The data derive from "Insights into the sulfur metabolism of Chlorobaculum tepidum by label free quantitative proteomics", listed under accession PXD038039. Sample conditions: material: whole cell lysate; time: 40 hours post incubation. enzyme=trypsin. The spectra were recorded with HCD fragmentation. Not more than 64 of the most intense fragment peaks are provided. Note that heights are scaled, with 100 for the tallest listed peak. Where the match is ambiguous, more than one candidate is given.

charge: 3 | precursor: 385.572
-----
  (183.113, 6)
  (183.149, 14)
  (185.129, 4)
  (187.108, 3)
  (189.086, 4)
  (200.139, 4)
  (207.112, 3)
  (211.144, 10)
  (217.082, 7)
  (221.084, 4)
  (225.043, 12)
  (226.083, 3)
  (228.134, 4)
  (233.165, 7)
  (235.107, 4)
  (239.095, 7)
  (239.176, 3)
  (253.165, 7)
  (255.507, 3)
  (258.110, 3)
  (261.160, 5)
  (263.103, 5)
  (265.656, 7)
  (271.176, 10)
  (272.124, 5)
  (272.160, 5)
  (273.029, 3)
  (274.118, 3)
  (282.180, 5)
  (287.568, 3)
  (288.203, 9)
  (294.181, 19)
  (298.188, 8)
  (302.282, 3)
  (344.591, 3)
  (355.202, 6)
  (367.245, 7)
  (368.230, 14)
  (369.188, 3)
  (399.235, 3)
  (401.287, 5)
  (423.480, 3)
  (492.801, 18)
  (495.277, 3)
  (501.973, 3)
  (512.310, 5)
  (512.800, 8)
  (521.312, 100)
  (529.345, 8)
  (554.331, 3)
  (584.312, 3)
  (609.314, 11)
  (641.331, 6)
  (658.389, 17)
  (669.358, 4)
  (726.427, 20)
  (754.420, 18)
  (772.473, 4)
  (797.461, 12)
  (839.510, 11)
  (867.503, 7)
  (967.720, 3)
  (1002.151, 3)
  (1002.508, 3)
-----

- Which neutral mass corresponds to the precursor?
  First m/z − 1.00728, then × 3: 1153.694 Da.

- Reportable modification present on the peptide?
  Nope.

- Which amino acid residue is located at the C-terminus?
  That is arginine (R).

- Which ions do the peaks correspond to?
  {"521.312": "y9²⁺", "726.427": "a7", "754.420": "b7", "492.801": "y8²⁺", "658.389": "y5", "797.461": "y6-NH3", "839.510": "a8", "271.176": "y2-NH3", "288.203": "y2", "529.345": "y4", "512.800": "y9-NH3²⁺", "867.503": "b8", "401.287": "y3", "228.134": "b3", "200.139": "a3", "258.110": "int EQ", "399.235": "y6-NH3²⁺"}

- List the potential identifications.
  1) LGGLREQLIR, probability 99%

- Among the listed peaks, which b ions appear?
  b3, b7 and b8.

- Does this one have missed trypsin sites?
  The sequence shows 1: after R5.

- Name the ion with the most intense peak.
  It is y9²⁺ at m/z 521.312: the last 9 residues (GGLREQLIR), charge 2+.

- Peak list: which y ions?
  y2, y3, y4, y5, y8 and y9.